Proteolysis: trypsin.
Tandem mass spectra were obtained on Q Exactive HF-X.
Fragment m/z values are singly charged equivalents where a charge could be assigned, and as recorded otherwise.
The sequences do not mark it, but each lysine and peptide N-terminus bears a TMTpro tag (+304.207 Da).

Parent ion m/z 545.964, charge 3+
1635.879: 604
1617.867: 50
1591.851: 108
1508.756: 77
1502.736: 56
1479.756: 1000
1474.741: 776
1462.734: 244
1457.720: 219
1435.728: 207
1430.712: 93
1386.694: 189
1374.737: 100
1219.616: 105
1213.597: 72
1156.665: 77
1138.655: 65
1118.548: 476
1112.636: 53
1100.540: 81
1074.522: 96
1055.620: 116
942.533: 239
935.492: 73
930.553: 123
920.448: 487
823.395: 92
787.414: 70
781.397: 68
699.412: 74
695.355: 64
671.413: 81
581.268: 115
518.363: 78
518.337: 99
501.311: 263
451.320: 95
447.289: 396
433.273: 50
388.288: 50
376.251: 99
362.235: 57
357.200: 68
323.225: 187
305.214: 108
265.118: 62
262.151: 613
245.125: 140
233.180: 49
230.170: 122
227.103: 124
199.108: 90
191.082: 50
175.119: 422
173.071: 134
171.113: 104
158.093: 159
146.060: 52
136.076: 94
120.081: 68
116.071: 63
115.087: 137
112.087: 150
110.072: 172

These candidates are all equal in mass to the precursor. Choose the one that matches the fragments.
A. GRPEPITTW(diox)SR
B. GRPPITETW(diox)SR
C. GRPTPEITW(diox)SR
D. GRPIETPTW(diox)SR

(C)

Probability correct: 90%
Peak assignments: {"262.151": "y2", "1635.879": "prec", "920.448": "y7", "1118.548": "y9", "175.119": "y1", "501.311": "b2-NH3", "942.533": "b6", "158.093": "y1-NH3", "112.087": "immonium R-NH3", "245.125": "y2-NH3", "1055.620": "b7", "581.268": "y4", "305.214": "whole tag", "1374.737": "b9", "518.337": "b2", "823.395": "y6", "1100.540": "y9-H2O", "1156.665": "b8", "699.412": "b4-NH3", "1138.655": "b8-H2O", "362.235": "b1"}